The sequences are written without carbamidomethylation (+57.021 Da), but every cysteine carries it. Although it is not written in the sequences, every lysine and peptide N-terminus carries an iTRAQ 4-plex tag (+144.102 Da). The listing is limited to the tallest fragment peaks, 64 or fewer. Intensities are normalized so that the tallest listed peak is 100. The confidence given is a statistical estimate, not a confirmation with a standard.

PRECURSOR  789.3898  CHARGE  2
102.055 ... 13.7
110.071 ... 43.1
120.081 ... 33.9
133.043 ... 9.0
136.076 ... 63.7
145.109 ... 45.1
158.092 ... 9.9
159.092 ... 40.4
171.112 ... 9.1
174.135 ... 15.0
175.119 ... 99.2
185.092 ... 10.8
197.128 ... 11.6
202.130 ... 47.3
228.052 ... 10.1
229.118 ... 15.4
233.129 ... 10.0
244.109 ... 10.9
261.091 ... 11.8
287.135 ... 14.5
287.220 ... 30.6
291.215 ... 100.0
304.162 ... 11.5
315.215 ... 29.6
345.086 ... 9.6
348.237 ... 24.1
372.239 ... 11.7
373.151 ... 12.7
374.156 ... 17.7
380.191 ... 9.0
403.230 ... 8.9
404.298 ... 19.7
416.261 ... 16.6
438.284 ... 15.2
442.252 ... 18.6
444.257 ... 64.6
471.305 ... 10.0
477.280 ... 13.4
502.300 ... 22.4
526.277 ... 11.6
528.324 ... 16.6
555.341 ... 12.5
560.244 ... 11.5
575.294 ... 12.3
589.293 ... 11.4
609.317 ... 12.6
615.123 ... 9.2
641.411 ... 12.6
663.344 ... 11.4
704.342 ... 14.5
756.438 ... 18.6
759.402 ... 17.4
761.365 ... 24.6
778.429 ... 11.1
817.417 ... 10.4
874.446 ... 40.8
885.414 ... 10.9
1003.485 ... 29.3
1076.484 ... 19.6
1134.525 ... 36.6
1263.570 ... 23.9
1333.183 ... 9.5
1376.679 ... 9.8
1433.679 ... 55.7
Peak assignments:
  175.12 y1 +R
  304.16 y2 +E
  403.23 y3 +V
  502.30 y4 +V
  817.42 y6 +WE
  874.45 y7 +G
  1003.49 y8 +E
  1134.53 y9 +M
  1263.57 y10 +E
  202.13 b1 +G
  315.22 b2 +L
  444.26 b3 +E
  575.29 b4 +M
  704.34 b5 +E
  761.37 b6 +G
  1076.48 b8 +WE
  158.09 y1-NH3
  287.14 y2-NH3
  174.14 a1
  287.22 a2
  416.26 a3
  229.12 internal EV
  244.11 internal GW
  261.09 internal EM
  373.15 internal EGW
  102.06 imm(E)
  159.09 imm(W)
  145.11 tag ion
Peptide: GLEMEGWEVVER
Chance of being right: 99%
Elemental formula: C66[13C]3H108N17[15N]O22S
Calculated mass: 1576.7677 Da
Error: -1.7 ppm
Backbone bonds with an ion: 10 of 11
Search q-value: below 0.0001
Organism: Mus musculus
Neutral mass: 1576.765 Da
Order taken from the database: W7-E8

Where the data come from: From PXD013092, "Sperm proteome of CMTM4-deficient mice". The sample was sourced from Mus musculus. Recorded for this sample: material: sperm; itraq mix: Cmtm4 knockout and wild type. Enzymatic digestion was performed using trypsin. Instrument for these spectra: Q Exactive.